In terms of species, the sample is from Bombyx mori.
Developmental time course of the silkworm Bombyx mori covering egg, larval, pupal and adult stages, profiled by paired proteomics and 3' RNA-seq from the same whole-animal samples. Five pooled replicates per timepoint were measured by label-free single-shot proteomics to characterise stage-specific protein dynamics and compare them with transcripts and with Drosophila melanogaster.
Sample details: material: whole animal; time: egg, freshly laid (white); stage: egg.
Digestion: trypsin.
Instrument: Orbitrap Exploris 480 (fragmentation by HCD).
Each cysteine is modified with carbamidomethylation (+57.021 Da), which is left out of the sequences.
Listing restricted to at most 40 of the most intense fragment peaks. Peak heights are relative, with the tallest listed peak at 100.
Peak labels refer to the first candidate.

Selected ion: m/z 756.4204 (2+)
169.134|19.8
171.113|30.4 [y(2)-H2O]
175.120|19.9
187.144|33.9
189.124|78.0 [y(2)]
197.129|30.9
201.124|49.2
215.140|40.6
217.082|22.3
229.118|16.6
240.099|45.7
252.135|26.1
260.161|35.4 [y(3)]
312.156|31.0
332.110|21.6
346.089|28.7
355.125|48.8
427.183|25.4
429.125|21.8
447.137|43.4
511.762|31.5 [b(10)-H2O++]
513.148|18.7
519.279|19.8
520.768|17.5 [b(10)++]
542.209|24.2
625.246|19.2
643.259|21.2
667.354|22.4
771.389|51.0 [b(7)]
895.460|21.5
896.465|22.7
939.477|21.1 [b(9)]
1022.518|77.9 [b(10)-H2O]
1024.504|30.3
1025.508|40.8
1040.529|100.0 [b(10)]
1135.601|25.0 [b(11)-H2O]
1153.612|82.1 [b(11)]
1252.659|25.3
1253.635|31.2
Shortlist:
* IKEGVEDPATIVAGL: 90%
Mods: none
Calculated mass: 1510.8243 Da
Error: +1.3 ppm
Explained intensity: 40%
Bonds covered: 6 of 14
From protein: Dihydrolipoyllysine-residue succinyltransferase component of 2-oxoglutarate dehydrogenase complex, mitochondrial (A0A8R2R8L7)
Measured neutral mass: 1510.826 Da
Residues the ladder does not order: I1-D7, P8-A9, G14-L15